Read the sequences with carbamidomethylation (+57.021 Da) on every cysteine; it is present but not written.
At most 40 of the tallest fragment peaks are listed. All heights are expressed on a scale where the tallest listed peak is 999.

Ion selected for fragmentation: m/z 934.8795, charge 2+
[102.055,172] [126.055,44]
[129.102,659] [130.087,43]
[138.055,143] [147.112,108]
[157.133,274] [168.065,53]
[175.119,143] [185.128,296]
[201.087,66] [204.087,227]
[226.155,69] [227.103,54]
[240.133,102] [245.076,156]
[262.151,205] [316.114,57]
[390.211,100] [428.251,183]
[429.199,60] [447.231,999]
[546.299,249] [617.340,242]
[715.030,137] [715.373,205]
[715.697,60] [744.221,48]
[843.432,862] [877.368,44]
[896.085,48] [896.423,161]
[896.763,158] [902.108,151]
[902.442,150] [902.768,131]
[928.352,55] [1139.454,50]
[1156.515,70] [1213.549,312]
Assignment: LAEDEGDS(+79.97)EPEAVGQSR
Probability correct: 99%
Runners-up: none
Chemical formula: C71H114N21O36P
Monoisotopic mass: 1867.7473 Da
Cleavages seen: 9 of 16
Protein: Tyrosine-protein kinase BAZ1B (BAZ1B, Q9UIG0)
Position in protein: 1461-1477
Organism: Homo sapiens
Neutral mass: 1867.744 Da
Residues the ladder does not order: L1-A2, E3-D4, E5-E9, P10-E11
Ion assignments: {"102.055": "imm E", "157.133": "a2", "175.119": "y1", "185.128": "b2", "201.087": "internal-AE", "227.103": "internal-EP", "245.076": "internal-ED", "262.151": "y2", "316.114": "internal-AED", "390.211": "y3", "429.199": "b4", "447.231": "y4", "546.299": "y5", "617.340": "y6", "843.432": "y8", "928.352": "b9-H3PO4", "1156.515": "y11-H3PO4", "1213.549": "y12-H3PO4"}

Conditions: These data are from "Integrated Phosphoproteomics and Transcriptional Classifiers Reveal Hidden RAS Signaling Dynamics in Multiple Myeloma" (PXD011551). The biological material was derived from Homo sapiens. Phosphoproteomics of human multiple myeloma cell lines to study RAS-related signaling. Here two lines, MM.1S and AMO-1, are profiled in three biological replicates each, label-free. Conditions of this sample: health: multiple myeloma; strain: MM.1S; extract: phosphopeptide enrichment (Fe3+-IMAC). Digestion of the proteins employed trypsin. Fragmentation by HCD; spectra measured on Q Exactive Plus.